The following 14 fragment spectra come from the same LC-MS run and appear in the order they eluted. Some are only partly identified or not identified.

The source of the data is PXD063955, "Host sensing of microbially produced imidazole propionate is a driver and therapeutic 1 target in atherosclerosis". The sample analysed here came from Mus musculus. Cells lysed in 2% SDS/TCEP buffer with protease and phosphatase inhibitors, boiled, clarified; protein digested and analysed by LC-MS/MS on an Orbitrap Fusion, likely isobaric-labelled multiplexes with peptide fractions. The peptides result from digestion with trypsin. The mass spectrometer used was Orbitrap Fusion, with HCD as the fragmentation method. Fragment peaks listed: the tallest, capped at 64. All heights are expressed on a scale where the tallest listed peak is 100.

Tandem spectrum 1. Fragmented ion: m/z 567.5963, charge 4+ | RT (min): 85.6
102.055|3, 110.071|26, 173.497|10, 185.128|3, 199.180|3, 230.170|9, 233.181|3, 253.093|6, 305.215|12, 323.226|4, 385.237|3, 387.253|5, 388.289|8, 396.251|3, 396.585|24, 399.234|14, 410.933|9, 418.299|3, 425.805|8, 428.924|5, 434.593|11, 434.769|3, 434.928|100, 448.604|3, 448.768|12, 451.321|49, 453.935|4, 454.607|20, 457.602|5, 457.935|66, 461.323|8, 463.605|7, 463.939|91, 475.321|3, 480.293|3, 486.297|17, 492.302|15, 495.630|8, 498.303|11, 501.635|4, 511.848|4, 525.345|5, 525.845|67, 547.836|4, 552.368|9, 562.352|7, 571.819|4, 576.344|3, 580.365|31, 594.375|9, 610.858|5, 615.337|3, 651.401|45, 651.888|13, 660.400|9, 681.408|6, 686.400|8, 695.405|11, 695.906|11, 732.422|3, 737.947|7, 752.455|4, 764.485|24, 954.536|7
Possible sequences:
- (tmtpro)-LK(tmtpro)AEHDSILAEK(tmtpro) picked at isotope +1 0.99
Modifications: a TMTpro tag on the N-terminus, a TMTpro tag on K2 and a TMTpro tag on K12
Assigned peaks: immonium E (102.055), immonium H (110.071), LA internal (185.128), HD internal (253.093), whole tag (305.215), b5 3+ (396.585), b1 (418.299), b2 2+ (425.805), b6 3+ (434.928), y1 (451.321), b3 2+ (461.323), b7 3+ (463.939), b8 3+ (501.635), b4 2+ (525.845), y2-H2O (562.352), y2 (580.365), b5 2+ (594.375), y3 (651.401), b6 2+ (651.888), b7-H2O 2+ (686.400), b7 2+ (695.405), b7 2+ isotope (695.906), y4 (764.485)

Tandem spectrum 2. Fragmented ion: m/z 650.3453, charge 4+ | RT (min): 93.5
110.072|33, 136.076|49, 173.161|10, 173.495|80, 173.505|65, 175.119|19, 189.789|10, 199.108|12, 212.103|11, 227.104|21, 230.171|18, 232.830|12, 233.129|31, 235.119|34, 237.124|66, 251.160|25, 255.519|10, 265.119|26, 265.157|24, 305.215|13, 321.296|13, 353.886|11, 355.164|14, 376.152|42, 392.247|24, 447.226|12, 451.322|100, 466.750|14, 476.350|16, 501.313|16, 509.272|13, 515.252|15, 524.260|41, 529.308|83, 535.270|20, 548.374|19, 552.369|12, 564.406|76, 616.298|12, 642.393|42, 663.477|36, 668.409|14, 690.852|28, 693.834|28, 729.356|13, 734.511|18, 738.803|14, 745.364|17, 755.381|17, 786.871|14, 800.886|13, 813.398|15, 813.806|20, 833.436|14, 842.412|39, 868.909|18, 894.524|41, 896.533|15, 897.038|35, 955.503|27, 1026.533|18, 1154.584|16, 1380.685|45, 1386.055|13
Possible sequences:
- (tmtpro)-SHLPYDVTPEQALSHSEVQR picked at isotope +1 0.90
Modifications: a TMTpro tag on the N-terminus
Assigned peaks: immonium H (110.072), immonium Y (136.076), y1 (175.119), b2 2+ (265.157), whole tag (305.215), PEQ internal (355.164), PYD internal (376.152), b1 (392.247), a2 (501.313), b6 2+ (509.272), b2 (529.308), b3 (642.393), y12 2+ (690.852), y6 (755.381), y7 (842.412), y8 (955.503), y9 (1026.533), y10 (1154.584), y12 (1380.685)

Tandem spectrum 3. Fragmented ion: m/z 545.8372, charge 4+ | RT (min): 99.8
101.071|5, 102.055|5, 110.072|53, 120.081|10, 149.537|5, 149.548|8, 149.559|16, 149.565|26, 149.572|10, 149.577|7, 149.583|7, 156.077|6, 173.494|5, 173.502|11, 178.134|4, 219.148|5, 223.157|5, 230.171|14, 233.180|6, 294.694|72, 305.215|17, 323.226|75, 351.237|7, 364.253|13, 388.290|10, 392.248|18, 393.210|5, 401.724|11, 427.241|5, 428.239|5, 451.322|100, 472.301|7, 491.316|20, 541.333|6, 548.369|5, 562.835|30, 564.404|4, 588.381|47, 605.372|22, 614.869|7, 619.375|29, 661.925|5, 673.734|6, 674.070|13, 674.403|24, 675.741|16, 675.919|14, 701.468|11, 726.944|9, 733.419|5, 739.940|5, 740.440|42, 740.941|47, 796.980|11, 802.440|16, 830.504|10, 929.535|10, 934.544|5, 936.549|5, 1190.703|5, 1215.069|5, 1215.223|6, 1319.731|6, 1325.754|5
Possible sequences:
- (tmtpro)-ELEK(tmtpro)QIEHLK(tmtpro) picked at isotope +1 0.75
- (tmtpro)-ELEK(tmtpro)Q(deam)IEHLK(tmtpro) 0.05
Either deamidation, or the instrument picked a heavier isotope.
Assigned peaks for the first candidate: immonium Q (101.071), immonium E (102.055), immonium H (110.072), whole tag (305.215), y3 2+ (351.237), y1 (451.322), y5 2+ (472.301), p-NH3 4+ (541.333), y2 (564.404), y3 (701.468), b7 2+ (739.940), b7 2+ isotope (740.440), b7 2+ 2nd isotope (740.941), y4 (830.504)

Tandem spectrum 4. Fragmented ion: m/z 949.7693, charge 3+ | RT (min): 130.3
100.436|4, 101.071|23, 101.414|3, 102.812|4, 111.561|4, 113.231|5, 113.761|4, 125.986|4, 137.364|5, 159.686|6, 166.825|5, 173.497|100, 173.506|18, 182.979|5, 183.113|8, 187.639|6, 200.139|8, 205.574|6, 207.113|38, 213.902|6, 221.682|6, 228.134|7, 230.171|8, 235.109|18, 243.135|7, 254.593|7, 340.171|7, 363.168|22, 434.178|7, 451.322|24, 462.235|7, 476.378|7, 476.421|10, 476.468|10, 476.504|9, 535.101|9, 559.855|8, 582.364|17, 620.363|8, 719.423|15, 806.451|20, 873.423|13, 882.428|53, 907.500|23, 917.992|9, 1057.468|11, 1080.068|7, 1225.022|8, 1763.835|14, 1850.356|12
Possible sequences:
- SFQVSDEQYPDATDEDLTSHMK(tmtpro) 0.90
Modifications: a TMTpro tag on K22
Assigned peaks: immonium Q (101.071), QV-CO internal (200.139), a2 (207.113), QV internal (228.134), b2 (235.109), b3 (363.168), y1 (451.322), b4 (462.235), y2 (582.364), y3 (719.423), y4 (806.451), y13-H2O 2+ (873.423), y13 2+ (882.428), y5 (907.500), y13 (1763.835)

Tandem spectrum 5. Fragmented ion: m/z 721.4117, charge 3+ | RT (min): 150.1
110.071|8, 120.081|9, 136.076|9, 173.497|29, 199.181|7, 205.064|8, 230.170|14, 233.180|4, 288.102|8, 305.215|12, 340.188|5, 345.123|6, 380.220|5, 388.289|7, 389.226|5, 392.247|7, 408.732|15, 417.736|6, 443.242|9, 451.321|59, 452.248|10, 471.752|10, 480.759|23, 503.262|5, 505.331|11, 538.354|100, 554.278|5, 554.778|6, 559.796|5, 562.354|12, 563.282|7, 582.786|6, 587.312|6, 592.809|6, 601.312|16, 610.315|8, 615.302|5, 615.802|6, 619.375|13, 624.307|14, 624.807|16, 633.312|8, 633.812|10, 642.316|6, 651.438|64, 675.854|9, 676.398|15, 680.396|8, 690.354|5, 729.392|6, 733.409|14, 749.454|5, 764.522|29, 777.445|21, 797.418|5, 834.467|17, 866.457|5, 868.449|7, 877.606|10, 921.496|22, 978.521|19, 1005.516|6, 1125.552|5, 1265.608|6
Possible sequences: no reliable match

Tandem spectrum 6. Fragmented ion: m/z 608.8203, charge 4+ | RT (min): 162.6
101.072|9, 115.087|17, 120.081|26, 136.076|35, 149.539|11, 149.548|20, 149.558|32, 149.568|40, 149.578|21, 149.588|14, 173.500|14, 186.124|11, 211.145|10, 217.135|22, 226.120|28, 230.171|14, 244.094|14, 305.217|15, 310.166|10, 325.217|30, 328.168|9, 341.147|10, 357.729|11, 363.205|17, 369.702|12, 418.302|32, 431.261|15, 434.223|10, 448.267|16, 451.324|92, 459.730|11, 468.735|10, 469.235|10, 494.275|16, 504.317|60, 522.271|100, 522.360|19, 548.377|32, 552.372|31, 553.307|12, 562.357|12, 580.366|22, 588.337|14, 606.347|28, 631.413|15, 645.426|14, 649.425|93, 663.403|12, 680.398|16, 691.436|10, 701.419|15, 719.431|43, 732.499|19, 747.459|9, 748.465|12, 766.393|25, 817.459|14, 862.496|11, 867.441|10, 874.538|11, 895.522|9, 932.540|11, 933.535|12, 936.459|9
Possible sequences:
- (tmtpro)-GC(cam)PFTSFNVQDPQPTK(tmtpro) picked at isotope +1 0.90
Modifications: a TMTpro tag on the N-terminus, carbamidomethylation on C2 and a TMTpro tag on K16
Assigned peaks: immonium Q (101.072), immonium F (120.081), whole tag (305.217), y3 2+ (325.217), QDP internal (341.147), y1 (451.324), a2 (494.275), b2 (522.271), y2 (552.372), y3-H2O (631.413), y3 (649.425), b4 (766.393), b5 (867.441), y5 (874.538), b6-H2O (936.459)

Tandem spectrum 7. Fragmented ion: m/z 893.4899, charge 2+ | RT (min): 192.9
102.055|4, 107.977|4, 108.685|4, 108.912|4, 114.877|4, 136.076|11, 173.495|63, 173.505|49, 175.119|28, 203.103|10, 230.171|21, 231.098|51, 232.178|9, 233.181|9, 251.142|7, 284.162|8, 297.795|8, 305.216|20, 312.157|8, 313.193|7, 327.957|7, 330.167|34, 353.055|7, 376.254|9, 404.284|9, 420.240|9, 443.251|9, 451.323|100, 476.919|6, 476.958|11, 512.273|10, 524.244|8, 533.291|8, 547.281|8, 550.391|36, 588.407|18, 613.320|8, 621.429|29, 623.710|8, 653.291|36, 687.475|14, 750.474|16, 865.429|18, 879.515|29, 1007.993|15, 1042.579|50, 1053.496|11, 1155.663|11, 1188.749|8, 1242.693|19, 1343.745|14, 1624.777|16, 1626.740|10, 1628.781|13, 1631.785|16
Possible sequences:
- TEVLTSLYEEAVK(tmtpro) 0.99
Modifications: a TMTpro tag on K13
Assigned peaks: immonium E (102.055), immonium Y (136.076), a2 (203.103), b2 (231.098), whole tag (305.216), b3-H2O (312.157), b3 (330.167), b4 (443.251), y1 (451.323), y2 (550.391), b6-H2O (613.320), y3 (621.429), y4 (750.474), y5 (879.515), y6 (1042.579), y7 (1155.663), y8 (1242.693), y9 (1343.745)

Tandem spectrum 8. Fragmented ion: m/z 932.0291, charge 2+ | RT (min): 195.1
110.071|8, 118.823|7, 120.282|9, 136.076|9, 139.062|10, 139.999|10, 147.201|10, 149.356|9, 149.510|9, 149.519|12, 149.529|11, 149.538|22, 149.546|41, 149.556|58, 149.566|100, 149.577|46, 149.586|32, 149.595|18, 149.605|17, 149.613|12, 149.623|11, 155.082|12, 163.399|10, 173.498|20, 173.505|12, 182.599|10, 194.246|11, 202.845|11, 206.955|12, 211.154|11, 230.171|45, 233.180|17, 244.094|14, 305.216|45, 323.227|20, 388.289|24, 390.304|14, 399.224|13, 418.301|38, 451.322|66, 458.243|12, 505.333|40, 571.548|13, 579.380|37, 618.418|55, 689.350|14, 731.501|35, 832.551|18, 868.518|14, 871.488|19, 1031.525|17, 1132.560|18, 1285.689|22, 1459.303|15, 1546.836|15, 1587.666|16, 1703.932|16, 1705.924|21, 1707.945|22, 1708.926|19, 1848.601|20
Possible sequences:
- (tmtpro)-LSLITC(cam)YEGAK(tmtpro) 0.99
Modifications: a TMTpro tag on the N-terminus, carbamidomethylation on C6 and a TMTpro tag on K11
Assigned peaks: immonium Y (136.076), whole tag (305.216), a1 (390.304), b1 (418.301), y1 (451.322), b2 (505.333), y3 (579.380), b3 (618.418), b4 (731.501), b5 (832.551), y5 (871.488), y6 (1031.525), y7 (1132.560)

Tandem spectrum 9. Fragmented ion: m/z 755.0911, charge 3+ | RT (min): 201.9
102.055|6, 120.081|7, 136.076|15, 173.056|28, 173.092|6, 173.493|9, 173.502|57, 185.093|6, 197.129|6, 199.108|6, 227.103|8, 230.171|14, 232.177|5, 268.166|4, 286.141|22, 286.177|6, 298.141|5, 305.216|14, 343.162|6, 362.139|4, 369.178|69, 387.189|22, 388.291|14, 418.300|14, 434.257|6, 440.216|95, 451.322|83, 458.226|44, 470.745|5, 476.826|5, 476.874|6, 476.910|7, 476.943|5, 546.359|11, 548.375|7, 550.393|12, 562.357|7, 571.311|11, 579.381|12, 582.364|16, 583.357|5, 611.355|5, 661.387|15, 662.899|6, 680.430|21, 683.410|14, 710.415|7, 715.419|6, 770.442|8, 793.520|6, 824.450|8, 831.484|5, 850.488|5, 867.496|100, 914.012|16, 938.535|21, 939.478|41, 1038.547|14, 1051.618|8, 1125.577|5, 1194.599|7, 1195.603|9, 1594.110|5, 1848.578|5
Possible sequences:
- (tmtpro)-LQDYDVSSVSALTQK(tmtpro) picked at isotope +1 0.99
Modifications: a TMTpro tag on the N-terminus and a TMTpro tag on K15
Assigned peaks: immonium Y (136.076), ALT-H2O internal (268.166), ALT internal (286.177), whole tag (305.216), b1 (418.300), y1 (451.322), b2 (546.359), y2-NH3 (562.357), y2 (579.381), b3 (661.387), y3 (680.430), y4 (793.520), b4 (824.450), b5 (939.478), b6 (1038.547), b7 (1125.577), b8-H2O (1194.599), b8-H2O isotope (1195.603)

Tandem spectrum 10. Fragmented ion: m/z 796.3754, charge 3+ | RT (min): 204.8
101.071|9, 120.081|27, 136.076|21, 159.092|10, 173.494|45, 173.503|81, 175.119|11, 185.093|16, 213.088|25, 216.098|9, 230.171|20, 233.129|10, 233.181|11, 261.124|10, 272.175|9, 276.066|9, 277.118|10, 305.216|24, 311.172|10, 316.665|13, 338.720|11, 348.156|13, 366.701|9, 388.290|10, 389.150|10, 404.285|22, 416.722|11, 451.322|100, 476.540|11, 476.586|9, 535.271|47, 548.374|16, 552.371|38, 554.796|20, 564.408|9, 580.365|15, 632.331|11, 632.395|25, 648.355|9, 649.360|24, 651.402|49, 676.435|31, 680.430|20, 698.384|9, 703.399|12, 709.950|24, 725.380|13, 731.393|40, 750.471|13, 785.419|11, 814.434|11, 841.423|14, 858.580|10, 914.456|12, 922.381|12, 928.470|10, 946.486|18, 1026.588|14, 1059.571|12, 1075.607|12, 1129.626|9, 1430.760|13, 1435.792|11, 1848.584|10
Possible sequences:
- IC(cam)DPYSWLEDPDSEQTK(tmtpro) 0.90
Modifications: carbamidomethylation on C2 and a TMTpro tag on K17
Assigned peaks: immonium Q (101.071), immonium Y (136.076), immonium W (159.092), whole tag (305.216), b3 (389.150), y1 (451.322), y2 (552.371), y7 2+ (554.796), y3 (680.430), b7 (922.381)

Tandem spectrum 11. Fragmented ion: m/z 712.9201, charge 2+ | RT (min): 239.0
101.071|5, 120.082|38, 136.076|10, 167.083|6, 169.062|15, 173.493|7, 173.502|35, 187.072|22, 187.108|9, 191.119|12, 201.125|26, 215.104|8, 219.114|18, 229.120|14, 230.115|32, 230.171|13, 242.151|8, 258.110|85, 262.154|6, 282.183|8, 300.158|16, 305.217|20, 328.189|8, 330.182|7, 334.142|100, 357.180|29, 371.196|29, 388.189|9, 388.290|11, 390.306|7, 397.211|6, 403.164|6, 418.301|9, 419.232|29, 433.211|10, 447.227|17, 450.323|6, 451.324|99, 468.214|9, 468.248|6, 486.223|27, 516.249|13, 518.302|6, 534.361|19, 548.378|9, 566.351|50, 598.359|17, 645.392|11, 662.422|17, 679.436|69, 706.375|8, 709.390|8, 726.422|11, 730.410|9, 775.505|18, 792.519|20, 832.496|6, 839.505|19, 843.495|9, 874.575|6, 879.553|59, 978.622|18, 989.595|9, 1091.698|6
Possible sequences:
- FADIVSILDK(tmtpro) 0.99
Modifications: a TMTpro tag on K10
Assigned peaks: immonium F (120.082), AD internal (187.072), VS internal (187.108), a2 (191.119), SI internal (201.125), b2 (219.114), DI internal (229.120), ADI internal (300.158), whole tag (305.217), DIV internal (328.189), b3 (334.142), a4 (419.232), b4 (447.227), y1 (451.324), y2 (566.351), y3 (679.436), y4 (792.519), y5 (879.553), y6 (978.622), y7 (1091.698)

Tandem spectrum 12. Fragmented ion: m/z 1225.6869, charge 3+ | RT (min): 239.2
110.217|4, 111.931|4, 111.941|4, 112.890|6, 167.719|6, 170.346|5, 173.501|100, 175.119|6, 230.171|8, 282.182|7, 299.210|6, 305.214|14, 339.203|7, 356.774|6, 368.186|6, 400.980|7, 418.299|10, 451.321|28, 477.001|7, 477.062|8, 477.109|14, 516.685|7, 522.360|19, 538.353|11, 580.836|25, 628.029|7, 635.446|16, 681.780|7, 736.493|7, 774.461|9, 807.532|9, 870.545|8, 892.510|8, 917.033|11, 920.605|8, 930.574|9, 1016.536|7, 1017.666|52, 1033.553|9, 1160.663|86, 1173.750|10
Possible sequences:
- (tmtpro)-RPSSSILDPPVSSGTASSSAQ(deam)ALGVPLATIAK(tmtpro) 0.45
- (tmtpro)-RPSSSILDPPVSSGTASSSAQALGVPLATIAK(tmtpro) picked at isotope +1 0.45
Either deamidation, or the instrument picked a heavier isotope.
Assigned peaks for the first candidate: PLA internal (282.182), whole tag (305.214), y1 (451.321), y2 (522.360), b8 2+ (580.836), y3 (635.446), y4 (736.493), y5 (807.532), y6 (920.605), y7 (1017.666), b8 (1160.663), y9 (1173.750)

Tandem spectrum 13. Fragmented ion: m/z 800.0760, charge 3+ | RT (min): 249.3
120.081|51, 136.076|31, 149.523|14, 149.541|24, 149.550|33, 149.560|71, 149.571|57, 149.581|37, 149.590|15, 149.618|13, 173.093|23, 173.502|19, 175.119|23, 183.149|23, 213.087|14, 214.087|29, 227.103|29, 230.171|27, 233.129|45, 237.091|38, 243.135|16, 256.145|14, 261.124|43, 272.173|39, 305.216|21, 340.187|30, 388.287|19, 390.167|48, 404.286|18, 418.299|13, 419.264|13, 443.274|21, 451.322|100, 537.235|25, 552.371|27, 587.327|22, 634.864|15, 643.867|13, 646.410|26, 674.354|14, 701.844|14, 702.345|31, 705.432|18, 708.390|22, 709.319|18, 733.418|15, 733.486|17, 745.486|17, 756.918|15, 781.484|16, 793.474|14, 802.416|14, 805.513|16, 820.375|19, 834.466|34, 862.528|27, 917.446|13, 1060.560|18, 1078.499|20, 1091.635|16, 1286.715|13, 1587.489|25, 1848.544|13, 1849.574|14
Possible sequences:
- TNGK(tmtpro)EPELLEPIPYEFM(ox)A 0.80
Assigned peaks: immonium F (120.081), immonium Y (136.076), y2-CH4SO (173.093), y2 (237.091), whole tag (305.216), b8 2+ (587.327), b9-H2O 2+ (634.864), b9 2+ (643.867), b4 (705.432), b10 2+ (708.390), y6-CH4SO (709.319), b11 2+ (756.918), b5 (834.466), b7 (1060.560), b9 (1286.715)

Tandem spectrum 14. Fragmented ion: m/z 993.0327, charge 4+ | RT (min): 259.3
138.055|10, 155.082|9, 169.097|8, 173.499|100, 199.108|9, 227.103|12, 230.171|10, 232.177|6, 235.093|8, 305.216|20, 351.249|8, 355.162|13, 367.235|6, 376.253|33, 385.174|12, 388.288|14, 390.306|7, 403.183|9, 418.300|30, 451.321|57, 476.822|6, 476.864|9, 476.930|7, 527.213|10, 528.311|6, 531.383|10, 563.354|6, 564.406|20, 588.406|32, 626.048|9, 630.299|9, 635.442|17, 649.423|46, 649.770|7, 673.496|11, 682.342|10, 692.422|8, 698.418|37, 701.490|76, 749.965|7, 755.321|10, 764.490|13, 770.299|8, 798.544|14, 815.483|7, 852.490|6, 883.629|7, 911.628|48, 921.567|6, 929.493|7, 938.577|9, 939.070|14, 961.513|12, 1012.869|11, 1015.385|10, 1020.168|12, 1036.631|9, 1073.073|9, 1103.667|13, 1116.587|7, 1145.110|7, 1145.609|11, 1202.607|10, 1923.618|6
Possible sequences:
- (tmtpro)-LLGLPLPEQGDQDGSQ(deam)EEEMSSLEK(tmtpro)PTK(tmtpro) 0.50
- (tmtpro)-LLGLPLPEQGDQDGSQEEEMSSLEK(tmtpro)PTK(tmtpro) picked at isotope +1 0.35
Either deamidation, or the instrument picked a heavier isotope.
Assigned peaks for the first candidate: whole tag (305.216), PEQ internal (355.162), a1 (390.306), b1 (418.300), y1 (451.321), PEQGD internal (527.213), b2 (531.383), b3 (588.406), y3 (649.423), a4 (673.496), b4 (701.490), b5 (798.544), a6 (883.629), b6 (911.628), y22 3+ (1020.168), y13 2+ (1073.073), y14 2+ (1116.587), y16 2+ (1202.607)